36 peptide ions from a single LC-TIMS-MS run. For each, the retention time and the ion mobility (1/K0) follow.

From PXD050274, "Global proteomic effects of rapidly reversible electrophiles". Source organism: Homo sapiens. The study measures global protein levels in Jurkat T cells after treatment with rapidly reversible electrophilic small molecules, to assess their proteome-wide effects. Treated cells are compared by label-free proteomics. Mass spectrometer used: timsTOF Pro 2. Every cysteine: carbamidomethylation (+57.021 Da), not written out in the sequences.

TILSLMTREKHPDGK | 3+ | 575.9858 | 25.0 min | 0.854
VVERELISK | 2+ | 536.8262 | 19.1 min | 0.859
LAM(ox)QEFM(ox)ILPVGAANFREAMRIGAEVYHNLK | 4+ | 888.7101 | 48.5 min | 1.124
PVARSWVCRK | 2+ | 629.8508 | 16.7 min | 0.954
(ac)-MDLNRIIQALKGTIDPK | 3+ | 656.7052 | 54.2 min | 0.916
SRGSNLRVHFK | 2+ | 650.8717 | 16.1 min | 0.946
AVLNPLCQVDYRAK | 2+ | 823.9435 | 30.9 min | 1.089
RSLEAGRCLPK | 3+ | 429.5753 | 16.6 min | 0.800
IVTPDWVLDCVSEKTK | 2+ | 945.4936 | 39.4 min | 1.181
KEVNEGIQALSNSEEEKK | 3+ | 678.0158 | 21.0 min | 0.933
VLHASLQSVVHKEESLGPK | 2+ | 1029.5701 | 25.7 min | 1.261
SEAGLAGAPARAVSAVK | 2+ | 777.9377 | 25.3 min | 1.069
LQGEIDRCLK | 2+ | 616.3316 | 20.6 min | 0.941
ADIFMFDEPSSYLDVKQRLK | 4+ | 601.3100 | 39.6 min | 0.845
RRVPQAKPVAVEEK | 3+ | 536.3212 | 14.5 min | 0.863
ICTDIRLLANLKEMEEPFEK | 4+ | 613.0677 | 41.7 min | 0.885
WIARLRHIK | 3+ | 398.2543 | 19.1 min | 0.731
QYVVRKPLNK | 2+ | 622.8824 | 16.0 min | 0.944
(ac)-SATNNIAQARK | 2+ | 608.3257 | 17.5 min | 0.926
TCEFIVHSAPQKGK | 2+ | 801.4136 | 19.2 min | 1.069
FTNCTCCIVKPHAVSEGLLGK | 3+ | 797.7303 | 28.6 min | 0.998
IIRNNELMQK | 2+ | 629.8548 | 19.1 min | 0.959
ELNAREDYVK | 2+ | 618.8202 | 19.2 min | 0.950
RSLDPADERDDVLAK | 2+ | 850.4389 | 22.4 min | 1.061
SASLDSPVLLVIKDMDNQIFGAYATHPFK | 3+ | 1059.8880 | 54.9 min | 1.259
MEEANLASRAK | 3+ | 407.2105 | 17.4 min | 0.752
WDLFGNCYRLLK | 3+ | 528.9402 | 40.5 min | 0.797
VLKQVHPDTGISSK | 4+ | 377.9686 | 17.3 min | 0.752
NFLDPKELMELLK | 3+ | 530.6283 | 49.7 min | 0.825
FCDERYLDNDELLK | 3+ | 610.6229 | 31.5 min | 0.862
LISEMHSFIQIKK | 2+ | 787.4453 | 29.4 min | 1.080
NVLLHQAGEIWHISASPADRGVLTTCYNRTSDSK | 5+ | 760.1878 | 34.0 min | 0.986
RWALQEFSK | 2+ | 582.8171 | 29.0 min | 0.919
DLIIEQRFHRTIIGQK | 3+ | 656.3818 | 29.1 min | 0.886
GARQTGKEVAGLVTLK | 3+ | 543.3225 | 24.4 min | 0.867
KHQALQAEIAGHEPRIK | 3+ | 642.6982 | 20.8 min | 0.923